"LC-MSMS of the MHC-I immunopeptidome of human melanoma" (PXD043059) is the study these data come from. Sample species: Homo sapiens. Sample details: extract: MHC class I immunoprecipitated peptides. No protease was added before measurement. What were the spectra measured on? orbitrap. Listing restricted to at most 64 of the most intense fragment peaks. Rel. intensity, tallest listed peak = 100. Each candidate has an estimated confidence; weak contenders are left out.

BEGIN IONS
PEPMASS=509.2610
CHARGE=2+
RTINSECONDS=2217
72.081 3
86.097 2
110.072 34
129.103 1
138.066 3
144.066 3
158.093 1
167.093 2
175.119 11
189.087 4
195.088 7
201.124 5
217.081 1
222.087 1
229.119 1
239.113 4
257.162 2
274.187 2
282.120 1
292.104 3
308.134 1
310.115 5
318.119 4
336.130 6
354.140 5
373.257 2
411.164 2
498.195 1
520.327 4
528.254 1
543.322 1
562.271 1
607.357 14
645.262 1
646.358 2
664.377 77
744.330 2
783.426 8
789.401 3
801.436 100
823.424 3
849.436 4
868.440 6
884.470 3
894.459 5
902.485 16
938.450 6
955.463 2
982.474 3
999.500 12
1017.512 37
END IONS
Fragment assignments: immonium V (72.081), immonium H (110.072), y_1-NH3 (158.093), int HG-CO (167.093), y_1 (175.119), a_2 (189.087), int HG (195.088), b_2 (217.081), int TH (239.113), y_2-NH3 (257.162), y_2 (274.187), int HGS (282.120), b_3-H2O (336.130), b_3 (354.140), y_3 (373.257), b_4 (411.164), b_5 (498.195), y_4 (520.327), y_5 (607.357), b_6 (645.262), y_6 (664.377), b_7 (744.330), y_7-H2O (783.426), y_7 (801.436), y_8-H2O (884.470), y_8 (902.485), precursor (1017.512)
Rank 1: DTHGSFVVR 0.99
Modified residues: none
Molecular formula: C44H68N14O14
Explained intensity: 82%
Cleavages seen: 8 of 8
From protein: Nucleolar protein 9 (NOP9, Q86U38)
Residues: 200-208
Measured neutral mass: 1016.507 Da